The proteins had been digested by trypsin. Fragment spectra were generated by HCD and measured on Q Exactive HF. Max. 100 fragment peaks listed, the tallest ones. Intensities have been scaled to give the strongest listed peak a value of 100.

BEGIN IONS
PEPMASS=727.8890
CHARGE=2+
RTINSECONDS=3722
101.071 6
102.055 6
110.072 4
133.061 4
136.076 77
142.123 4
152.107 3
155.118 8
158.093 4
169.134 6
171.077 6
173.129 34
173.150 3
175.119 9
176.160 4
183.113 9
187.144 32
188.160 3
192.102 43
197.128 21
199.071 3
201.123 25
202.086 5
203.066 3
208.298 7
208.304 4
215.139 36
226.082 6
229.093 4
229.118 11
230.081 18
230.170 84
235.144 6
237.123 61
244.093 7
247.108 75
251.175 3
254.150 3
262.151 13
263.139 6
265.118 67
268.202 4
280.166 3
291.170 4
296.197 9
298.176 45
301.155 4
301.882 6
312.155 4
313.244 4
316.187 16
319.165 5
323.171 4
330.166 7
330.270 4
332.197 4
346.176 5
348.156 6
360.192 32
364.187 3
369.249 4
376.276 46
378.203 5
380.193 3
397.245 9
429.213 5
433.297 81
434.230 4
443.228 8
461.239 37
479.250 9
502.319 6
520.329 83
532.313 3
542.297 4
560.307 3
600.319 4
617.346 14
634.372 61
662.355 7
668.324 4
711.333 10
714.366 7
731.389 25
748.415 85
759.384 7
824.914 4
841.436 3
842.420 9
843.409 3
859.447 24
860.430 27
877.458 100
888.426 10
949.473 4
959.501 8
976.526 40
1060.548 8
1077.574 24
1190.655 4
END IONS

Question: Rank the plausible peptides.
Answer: {"YTLTVENNSGK(tmt)": 0.99}

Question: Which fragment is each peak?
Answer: 102.055 -> Imm-E, 136.076 -> Imm-Y, 173.129 -> TV-CO internal, 183.113 -> TV-H2O internal, 187.144 -> TL-CO internal, 197.128 -> TL-H2O internal, 201.123 -> TV internal, 215.139 -> TL internal, 226.082 -> EN-H2O internal, 229.093 -> NN internal, 229.118 -> VE internal, 230.170 -> whole tag, 237.123 -> a2, 244.093 -> EN internal, 247.108 -> b2-H2O, 265.118 -> b2, 298.176 -> TLT-H2O internal, 312.155 -> TVE-H2O internal, 316.187 -> TLT internal, 330.166 -> TVE internal, 360.192 -> b3-H2O, 376.276 -> y1, 378.203 -> b3, 433.297 -> y2, 461.239 -> b4-H2O, 479.250 -> b4, 502.319 -> y3-H2O, 520.329 -> y3, 560.307 -> b5-H2O, 617.346 -> y4-NH3, 634.372 -> y4, 731.389 -> y5-NH3, 748.415 -> y5, 859.447 -> y6-H2O, 860.430 -> y6-NH3, 877.458 -> y6, 959.501 -> y7-NH3, 976.526 -> y7, 1060.548 -> y8-NH3, 1077.574 -> y8, 1190.655 -> y9

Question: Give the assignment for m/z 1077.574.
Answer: m/z 1077.574: y8, the last 8 residues (TVENNSGK), charge 1+.

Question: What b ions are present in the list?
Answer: b2, b3 and b4.

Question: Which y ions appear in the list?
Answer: y1, y2, y3, y4, y5, y6, y7, y8 and y9.

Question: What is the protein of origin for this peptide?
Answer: Titin (Ttn, A2ASS6), residues 30215 to 30225.